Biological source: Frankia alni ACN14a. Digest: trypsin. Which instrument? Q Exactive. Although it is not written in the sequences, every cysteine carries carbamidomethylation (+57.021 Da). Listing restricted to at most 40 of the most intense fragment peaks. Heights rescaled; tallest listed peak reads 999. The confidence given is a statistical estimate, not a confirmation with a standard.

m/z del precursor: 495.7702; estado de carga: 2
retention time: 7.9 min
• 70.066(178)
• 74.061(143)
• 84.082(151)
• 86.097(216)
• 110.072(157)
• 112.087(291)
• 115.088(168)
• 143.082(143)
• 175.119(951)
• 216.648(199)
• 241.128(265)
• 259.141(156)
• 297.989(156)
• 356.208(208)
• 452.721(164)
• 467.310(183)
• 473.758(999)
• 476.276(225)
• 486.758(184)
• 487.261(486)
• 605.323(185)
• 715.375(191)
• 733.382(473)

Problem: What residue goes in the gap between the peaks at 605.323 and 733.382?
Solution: The gap equals 128.059 and corresponds to glutamine (Q), which has a residue mass of 128.059.

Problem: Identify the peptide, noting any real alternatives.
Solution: TRQESLTR
Est. probability: 0.99

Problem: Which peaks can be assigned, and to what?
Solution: 175.119 -> y1 | 476.276 -> y4 | 605.323 -> y5 | 733.382 -> y6 | 715.375 -> b6 | 259.141 -> y2-17 | 241.128 -> b2-17 | 74.061 -> a1 | 486.758 -> precursor-18(2+) | 487.261 -> precursor-17(2+) | 86.097 -> imm. L/I | 112.087 -> imm. R-17

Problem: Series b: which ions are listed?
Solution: b6.